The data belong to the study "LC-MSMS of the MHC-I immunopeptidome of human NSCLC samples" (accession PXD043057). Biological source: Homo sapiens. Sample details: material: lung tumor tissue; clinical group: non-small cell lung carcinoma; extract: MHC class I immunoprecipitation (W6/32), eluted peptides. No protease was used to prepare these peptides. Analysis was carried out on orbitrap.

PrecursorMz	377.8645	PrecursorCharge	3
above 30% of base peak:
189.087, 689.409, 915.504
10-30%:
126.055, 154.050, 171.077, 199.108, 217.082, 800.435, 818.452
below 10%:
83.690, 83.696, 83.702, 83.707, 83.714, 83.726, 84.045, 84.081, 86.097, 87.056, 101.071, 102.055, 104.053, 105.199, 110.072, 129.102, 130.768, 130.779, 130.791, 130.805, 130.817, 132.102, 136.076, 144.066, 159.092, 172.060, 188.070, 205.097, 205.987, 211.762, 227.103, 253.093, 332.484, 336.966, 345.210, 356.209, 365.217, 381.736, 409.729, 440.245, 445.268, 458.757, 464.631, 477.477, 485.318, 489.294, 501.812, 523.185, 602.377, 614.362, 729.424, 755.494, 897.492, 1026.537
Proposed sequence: SEPESIRKW
ID confidence: 99%
Chemical formula: C50H78N14O16
Calculated monoisotopic mass: 1130.5720 Da
Backbone bonds with an ion: 6 of 8
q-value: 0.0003
Precursor neutral mass: 1130.572 Da
Order not shown by the fragments: S1-E2, R7-K8
Marked peaks: 84.045 is imm(E-H2O) | 84.081 is imm(K-NH3) | 86.097 is imm(L/I) | 102.055 is imm(E) | 159.092 is imm(W) | 189.087 is a2 | 199.108 is internal EP-CO | 205.097 is y1 | 217.082 is b2 | 227.103 is internal EP | 345.210 is y5++ | 409.729 is y6++ | 485.318 is internal SIRK | 489.294 is y3 | 602.377 is y4 | 689.409 is y5 | 800.435 is y6-H2O | 818.452 is y6 | 897.492 is y7-H2O | 915.504 is y7 | 1026.537 is y8-H2O